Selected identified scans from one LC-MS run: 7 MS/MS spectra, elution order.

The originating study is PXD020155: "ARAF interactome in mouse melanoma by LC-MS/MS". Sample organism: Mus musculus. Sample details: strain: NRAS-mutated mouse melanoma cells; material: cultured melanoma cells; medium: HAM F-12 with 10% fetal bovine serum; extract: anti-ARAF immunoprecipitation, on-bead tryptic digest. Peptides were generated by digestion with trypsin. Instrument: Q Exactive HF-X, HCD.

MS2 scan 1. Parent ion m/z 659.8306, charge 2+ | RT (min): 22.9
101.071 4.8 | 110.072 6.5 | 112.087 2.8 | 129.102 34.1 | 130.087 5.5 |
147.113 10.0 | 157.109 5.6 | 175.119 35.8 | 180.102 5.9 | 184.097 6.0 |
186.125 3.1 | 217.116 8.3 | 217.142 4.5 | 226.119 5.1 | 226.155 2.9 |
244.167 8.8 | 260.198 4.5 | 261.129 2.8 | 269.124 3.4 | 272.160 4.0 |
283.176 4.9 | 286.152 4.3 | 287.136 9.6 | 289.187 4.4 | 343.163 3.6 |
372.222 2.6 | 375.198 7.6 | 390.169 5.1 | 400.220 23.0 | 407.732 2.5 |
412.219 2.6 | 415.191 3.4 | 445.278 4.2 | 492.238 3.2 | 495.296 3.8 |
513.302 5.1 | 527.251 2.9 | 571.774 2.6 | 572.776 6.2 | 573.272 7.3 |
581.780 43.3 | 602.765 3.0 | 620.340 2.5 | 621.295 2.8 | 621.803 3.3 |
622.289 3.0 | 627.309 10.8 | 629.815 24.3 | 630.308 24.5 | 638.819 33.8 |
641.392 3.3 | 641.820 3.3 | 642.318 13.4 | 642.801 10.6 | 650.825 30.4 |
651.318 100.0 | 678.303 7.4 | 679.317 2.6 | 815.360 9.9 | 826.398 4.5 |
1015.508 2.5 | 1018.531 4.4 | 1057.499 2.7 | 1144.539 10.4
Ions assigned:
precursor-NH3++: 651.318
y9++: 581.780
y1: 175.119
precursor-H2O++: 650.825
b9: 1144.539
y2-NH3: 287.136
y3: 375.198
y9-NH3++: 573.272
b9++: 572.776
y1-H2O: 157.109
b2: 286.152
b5-NH3++: 343.163
b2-NH3: 269.124
b3: 415.191
Imm-R-NH3: 112.087
b8: 1015.508
What it could be: {"REEMRLEAER": "very strong"}

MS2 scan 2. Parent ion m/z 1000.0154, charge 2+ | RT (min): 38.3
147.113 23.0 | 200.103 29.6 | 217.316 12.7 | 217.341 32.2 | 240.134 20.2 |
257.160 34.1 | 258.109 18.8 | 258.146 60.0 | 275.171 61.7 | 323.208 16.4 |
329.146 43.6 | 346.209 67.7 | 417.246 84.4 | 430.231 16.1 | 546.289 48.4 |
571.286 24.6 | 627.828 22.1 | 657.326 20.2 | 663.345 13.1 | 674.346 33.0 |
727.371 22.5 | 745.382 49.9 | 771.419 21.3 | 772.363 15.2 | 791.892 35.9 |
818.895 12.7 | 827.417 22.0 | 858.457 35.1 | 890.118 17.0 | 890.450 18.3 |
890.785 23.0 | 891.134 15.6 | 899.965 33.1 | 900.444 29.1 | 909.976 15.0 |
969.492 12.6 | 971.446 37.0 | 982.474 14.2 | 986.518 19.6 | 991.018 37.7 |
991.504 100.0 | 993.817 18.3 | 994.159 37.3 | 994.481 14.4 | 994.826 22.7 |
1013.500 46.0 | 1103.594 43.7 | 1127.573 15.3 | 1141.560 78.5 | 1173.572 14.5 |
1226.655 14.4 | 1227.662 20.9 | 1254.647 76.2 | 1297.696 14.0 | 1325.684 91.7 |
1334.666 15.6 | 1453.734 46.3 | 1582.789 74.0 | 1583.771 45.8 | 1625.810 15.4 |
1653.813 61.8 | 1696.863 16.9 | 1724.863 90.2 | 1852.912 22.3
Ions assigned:
precursor-NH3++: 991.504
b12: 1325.684
b16: 1724.863
y4: 417.246
b10: 1141.560
b11: 1254.647
b14: 1582.789
y3: 346.209
b15: 1653.813
y2: 275.171
y2-NH3: 258.146
y7: 745.382
y5: 546.289
b13: 1453.734
b9: 1013.500
b3: 329.146
precursor-H2O++: 991.018
b14++: 791.892
y8: 858.457
y2-H2O: 257.160
y16++: 899.965
y6: 674.346
AQ internal: 200.103
b10++: 571.286
y1: 147.113
b13++: 727.371
b17: 1852.912
b11++: 627.828
b15++: 827.417
y14++: 771.419
y11: 1227.662
y6-NH3: 657.326
y9: 986.518
EQ internal: 258.109
a16: 1696.863
b7: 772.363
a11: 1226.655
b12++: 663.345
b15-NH3++: 818.895
y9-NH3: 969.492
What it could be: {"AEQESARQLQLAQEAAQK": "very strong"}

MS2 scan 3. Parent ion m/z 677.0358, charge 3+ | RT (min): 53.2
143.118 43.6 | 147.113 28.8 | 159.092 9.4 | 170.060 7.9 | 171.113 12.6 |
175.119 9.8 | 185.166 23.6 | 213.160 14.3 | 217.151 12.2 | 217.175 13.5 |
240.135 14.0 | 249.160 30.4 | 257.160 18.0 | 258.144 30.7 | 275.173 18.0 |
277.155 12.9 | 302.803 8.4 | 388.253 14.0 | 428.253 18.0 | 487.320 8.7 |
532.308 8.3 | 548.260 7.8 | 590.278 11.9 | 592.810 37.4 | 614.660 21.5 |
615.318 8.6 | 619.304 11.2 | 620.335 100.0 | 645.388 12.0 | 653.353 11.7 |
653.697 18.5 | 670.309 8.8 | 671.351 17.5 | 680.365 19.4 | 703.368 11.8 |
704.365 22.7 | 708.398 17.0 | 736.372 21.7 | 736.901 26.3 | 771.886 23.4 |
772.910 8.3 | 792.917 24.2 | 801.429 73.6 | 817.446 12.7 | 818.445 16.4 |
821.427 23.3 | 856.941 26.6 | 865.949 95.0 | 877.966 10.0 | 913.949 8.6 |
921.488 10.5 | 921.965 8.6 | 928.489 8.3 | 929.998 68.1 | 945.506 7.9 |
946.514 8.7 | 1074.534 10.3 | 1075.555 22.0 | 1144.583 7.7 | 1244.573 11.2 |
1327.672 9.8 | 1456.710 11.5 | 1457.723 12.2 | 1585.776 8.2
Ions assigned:
y16+++: 620.335
y15++: 865.949
y14++: 801.429
y16++: 929.998
a2: 143.118
y2-NH3: 258.144
y1: 147.113
y15-H2O++: 856.941
y14-NH3++: 792.917
VL-CO internal: 185.166
b14++: 771.886
b15++: 821.427
y2-H2O: 257.160
y2: 275.173
b4: 428.253
precursor-NH3+++: 671.351
y12++: 708.398
VL internal: 213.160
y3: 388.253
b2: 171.113
y17+++: 653.353
y16-NH3++: 921.488
b16++: 877.966
y4: 487.320
y13++: 772.910
What it could be: {"AVKEGESELNRISEVLQK": "very strong"}

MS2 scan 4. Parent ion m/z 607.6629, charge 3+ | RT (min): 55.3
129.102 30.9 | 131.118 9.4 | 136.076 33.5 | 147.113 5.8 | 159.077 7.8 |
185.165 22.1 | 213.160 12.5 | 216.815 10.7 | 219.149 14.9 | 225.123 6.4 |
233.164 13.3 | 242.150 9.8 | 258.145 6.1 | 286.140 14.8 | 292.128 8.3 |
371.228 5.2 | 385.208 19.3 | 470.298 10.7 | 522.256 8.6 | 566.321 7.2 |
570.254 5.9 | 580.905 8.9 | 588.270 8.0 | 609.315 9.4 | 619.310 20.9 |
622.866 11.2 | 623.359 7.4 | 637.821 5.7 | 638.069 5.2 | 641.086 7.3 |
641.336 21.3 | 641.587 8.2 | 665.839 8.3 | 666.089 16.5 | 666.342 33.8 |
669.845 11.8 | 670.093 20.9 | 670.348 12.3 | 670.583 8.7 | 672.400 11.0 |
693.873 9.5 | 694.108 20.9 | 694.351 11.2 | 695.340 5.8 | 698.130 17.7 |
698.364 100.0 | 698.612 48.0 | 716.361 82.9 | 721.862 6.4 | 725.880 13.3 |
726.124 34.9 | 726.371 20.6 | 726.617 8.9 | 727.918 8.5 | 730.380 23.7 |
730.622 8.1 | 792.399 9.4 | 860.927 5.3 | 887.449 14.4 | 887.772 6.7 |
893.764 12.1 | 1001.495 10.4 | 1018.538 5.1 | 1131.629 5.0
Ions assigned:
Imm-Y: 136.076
y1-H2O: 129.102
y12++: 622.866
y13++: 672.400
y14-NH3++: 727.918
a2: 159.077
y11++: 566.321
y2-H2O: 258.145
y1: 147.113
y10: 1018.538
y11: 1131.629
What it could be: {"DAYQVILDGVKGGTKEK": "strong"}

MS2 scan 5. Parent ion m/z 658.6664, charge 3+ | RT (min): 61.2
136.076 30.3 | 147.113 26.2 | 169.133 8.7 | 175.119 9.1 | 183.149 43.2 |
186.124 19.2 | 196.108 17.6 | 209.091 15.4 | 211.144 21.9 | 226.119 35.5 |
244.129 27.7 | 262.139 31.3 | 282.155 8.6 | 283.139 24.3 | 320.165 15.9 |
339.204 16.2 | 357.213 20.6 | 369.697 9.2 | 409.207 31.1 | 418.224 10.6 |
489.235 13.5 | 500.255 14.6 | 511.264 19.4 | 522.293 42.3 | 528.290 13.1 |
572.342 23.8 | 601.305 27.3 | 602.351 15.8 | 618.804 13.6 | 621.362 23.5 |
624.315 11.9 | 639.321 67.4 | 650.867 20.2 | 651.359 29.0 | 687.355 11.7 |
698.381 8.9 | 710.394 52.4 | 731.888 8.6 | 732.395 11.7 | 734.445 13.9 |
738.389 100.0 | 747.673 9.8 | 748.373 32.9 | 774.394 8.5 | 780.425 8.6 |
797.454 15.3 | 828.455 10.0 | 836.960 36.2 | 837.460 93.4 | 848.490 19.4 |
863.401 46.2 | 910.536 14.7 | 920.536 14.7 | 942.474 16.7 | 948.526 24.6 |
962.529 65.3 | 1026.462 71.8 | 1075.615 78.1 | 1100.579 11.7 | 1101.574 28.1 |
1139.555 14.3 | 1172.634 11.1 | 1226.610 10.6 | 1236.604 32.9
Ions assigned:
b7: 738.389
y8: 1026.462
b6: 639.321
a7: 710.394
y7: 863.401
y10: 1236.604
y6: 748.373
Imm-Y: 136.076
y5: 601.305
b9: 948.526
b5: 511.264
b6++: 320.165
a9: 920.536
y4: 500.255
y9: 1139.555
y10++: 618.804
PIYD internal: 489.235
b11: 1226.610
b8++: 418.224
b7++: 369.697
y1: 175.119
What it could be: {"(pyro)-QGRSVQVPIYDFTTHSR": "very strong"}

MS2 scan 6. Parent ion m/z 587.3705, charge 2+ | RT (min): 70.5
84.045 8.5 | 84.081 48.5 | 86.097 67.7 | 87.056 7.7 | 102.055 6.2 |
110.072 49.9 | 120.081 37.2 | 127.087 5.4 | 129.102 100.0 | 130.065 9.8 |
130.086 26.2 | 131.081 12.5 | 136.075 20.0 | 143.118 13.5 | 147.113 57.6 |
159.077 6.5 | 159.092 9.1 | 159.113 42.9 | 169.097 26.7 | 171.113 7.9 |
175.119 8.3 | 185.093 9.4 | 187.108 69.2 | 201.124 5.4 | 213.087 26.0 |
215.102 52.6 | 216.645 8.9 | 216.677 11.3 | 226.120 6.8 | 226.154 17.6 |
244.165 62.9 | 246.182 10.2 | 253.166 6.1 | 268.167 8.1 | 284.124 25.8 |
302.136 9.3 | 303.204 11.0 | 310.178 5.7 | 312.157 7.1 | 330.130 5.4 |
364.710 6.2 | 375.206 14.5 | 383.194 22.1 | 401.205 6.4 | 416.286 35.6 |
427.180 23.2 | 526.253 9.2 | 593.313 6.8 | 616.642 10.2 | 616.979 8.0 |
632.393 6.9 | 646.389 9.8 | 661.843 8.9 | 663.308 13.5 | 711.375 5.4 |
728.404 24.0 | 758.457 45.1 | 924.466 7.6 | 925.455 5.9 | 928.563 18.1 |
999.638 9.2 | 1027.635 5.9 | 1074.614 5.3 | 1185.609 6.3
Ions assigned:
y1-H2O: 129.102
Imm-L/I: 86.097
y1: 147.113
Imm-K-NH3: 84.081
b6: 758.457
Imm-F: 120.081
y4: 416.286
y1-NH3: 130.086
b8: 928.563
y3: 303.204
y2: 246.182
a9: 999.638
b2-NH3: 253.166
b9: 1027.635
What it could be: {"LRFLIDIGVK": "strong"}

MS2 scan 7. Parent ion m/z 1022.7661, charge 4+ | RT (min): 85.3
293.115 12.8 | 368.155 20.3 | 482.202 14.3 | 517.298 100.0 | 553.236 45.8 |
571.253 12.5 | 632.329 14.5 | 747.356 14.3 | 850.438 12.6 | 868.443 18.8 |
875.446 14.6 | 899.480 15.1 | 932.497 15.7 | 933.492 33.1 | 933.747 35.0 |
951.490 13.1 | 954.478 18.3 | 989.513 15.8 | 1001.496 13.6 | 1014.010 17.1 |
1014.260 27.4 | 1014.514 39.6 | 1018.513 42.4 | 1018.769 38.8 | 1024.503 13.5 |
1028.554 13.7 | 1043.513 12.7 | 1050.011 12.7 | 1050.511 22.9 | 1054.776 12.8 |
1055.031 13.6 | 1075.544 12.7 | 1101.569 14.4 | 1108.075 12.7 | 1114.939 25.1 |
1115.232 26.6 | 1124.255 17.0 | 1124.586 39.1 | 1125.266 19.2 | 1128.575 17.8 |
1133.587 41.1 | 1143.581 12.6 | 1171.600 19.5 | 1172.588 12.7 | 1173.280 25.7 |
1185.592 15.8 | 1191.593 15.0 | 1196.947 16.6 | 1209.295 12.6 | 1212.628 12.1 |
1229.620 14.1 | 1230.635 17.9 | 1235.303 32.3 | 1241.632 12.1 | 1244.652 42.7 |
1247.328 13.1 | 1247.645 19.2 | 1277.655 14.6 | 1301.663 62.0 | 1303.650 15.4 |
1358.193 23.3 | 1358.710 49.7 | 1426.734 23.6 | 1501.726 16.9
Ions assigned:
y5: 517.298
y23++: 1301.663
b5-H2O: 553.236
precursor-NH3++++: 1018.513
y29+++ isotope: 1124.586
precursor-NH3++++ isotope: 1018.769
y30+++: 1173.280
y25++: 1426.734
y24++: 1358.193
b3-H2O: 368.155
y29+++: 1124.255
y31+++: 1196.947
y11-H2O: 1185.592
y33+++: 1277.655
y8: 875.446
y6: 632.329
b4-H2O: 482.202
y7: 747.356
y25+++: 951.490
y10: 1075.544
b5: 571.253
What it could be: {"EQQNAFYEILHLPNLTEEQRNGFIQSLKDDPSVSK": "strong"}